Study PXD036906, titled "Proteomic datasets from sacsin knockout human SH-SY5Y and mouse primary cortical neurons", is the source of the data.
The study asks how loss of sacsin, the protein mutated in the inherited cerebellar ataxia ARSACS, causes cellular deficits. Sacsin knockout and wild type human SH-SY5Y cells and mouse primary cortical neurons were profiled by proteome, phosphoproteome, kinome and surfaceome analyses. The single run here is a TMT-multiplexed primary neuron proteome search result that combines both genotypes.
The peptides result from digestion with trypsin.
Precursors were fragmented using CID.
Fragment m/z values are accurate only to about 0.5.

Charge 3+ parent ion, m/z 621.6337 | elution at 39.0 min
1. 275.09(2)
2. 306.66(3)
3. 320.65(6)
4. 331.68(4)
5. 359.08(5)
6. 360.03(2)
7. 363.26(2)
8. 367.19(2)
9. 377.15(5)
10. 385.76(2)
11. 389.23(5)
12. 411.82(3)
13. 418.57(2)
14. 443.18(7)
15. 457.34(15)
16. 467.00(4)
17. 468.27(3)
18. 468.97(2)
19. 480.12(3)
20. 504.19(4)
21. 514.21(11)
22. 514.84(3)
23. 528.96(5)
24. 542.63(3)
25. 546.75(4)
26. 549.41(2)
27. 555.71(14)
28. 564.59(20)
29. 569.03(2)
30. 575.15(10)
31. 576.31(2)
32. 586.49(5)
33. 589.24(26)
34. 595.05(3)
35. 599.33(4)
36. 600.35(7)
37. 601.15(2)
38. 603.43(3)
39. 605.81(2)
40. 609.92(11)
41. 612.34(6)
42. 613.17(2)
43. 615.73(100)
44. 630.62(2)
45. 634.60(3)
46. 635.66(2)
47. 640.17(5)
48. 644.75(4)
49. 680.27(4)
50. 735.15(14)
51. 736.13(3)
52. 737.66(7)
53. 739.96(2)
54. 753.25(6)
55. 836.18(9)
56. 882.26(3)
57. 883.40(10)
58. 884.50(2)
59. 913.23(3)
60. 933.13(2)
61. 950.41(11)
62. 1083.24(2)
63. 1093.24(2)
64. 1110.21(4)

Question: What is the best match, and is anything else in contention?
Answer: [+229.1629]-HLC[+57.0215]LC[+57.0215]NTC[+57.0215]ADTLR
Posterior probability: 99%

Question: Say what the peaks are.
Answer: 389.23 -> y3; 457.34 -> b5++; 480.12 -> b2; 504.19 -> y4; 514.21 -> b6++; 555.71 -> y9++ or b7-H2O++; 564.59 -> b7++; 575.15 -> y5; 576.31 -> y5 13C; 615.73 -> p-H2O+++; 640.17 -> b3; 644.75 -> b8++; 680.27 -> b9++; 735.15 -> y6; 736.13 -> y6 13C; 737.66 -> b10++; 753.25 -> b4; 836.18 -> y7; 913.23 -> b5; 950.41 -> y8

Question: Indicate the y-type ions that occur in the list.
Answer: y3, y4, y5, y6, y7 and y8.

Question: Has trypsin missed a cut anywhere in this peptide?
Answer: The peptide contains none.